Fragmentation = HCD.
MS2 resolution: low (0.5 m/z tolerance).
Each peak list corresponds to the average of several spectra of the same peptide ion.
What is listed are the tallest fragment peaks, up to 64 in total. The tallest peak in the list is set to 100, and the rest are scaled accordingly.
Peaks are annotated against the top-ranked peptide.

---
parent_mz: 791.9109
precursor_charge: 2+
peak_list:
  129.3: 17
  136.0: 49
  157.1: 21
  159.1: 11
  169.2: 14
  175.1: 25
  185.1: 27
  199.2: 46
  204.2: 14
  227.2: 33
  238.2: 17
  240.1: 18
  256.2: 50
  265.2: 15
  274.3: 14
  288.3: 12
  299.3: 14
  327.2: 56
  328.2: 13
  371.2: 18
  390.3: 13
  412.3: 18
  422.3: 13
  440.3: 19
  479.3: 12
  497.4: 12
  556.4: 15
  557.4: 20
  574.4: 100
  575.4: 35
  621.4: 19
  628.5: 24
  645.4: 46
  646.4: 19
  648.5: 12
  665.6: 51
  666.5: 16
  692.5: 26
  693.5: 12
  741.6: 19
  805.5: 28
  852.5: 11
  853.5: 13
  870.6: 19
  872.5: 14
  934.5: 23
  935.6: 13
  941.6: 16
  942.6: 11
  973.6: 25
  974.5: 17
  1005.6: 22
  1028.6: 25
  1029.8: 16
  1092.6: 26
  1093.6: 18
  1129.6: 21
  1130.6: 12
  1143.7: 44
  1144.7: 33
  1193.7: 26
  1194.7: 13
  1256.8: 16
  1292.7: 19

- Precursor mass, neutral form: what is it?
  Applying (m/z − 1.00728) × 2 yields 1581.807 Da.

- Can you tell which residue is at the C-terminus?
  Residue: arginine (R).

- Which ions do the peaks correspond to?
  y1 +R (175.1); y2 +V (274.3); y5 +AM[Oxidation]E (621.4); y6 +A (692.5); y7 +L (805.5); y8 +E (934.5); y9 +A (1005.6); y10 +S (1092.6); y11 +T (1193.7); b2 +LL (227.2); b3 +Y (390.3); y1-H2O (157.1); y2-H2O (256.2); a2 (199.2); Imm-Y (136.0); y6 13C (693.5); y8 13C (935.6); y10 13C (1093.6); y11 13C (1194.7)

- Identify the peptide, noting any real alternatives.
  LLYTSAELAAM[Oxidation]EVR
Assignment confidence: confident